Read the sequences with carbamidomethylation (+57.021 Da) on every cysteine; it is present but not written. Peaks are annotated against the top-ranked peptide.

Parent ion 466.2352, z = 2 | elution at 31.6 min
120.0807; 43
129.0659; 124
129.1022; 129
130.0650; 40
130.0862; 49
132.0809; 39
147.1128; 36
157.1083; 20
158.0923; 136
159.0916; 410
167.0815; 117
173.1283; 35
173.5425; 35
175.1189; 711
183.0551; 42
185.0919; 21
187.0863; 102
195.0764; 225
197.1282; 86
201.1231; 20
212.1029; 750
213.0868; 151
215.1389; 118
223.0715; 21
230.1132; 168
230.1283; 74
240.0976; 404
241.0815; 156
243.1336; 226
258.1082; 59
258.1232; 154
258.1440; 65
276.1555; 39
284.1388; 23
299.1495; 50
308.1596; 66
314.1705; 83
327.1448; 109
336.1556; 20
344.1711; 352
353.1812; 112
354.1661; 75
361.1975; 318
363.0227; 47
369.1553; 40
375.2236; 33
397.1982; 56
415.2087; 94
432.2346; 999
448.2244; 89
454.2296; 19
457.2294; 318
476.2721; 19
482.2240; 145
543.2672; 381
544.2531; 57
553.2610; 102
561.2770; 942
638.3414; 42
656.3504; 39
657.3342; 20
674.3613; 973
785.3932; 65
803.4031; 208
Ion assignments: 157.11 y1-H2O; 158.09 y1-NH3; 159.09 immonium W; 175.12 y1; 215.14 internal EL-CO; 230.11 a2; 230.13 internal AW-CO; 240.10 b2-H2O; 241.08 b2-NH3; 243.13 internal EL; 258.11 b2; 258.12 internal AW; 314.17 internal LEA; 344.17 y2-NH3; 353.18 b3-H2O; 354.17 b3-NH3; 361.20 y2; 415.21 y3-NH3; 432.23 y3; 457.23 parent-H2O++; 482.22 b4-H2O; 543.27 y4-H2O; 544.25 y4-NH3; 553.26 b5-H2O; 561.28 y4; 656.35 y5-H2O; 657.33 y5-NH3; 674.36 y5; 785.39 y6-H2O; 803.40 y6
Likeliest peptide: QELEAWR (prob. 99%)
PTMs: none
Intensity explained: 74%
Backbone bonds with an ion: 6 of 6
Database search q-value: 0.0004
Precursor neutral mass: 930.456 Da

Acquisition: Peptides were generated by digestion with trypsin. Acquired on Orbitrap Fusion.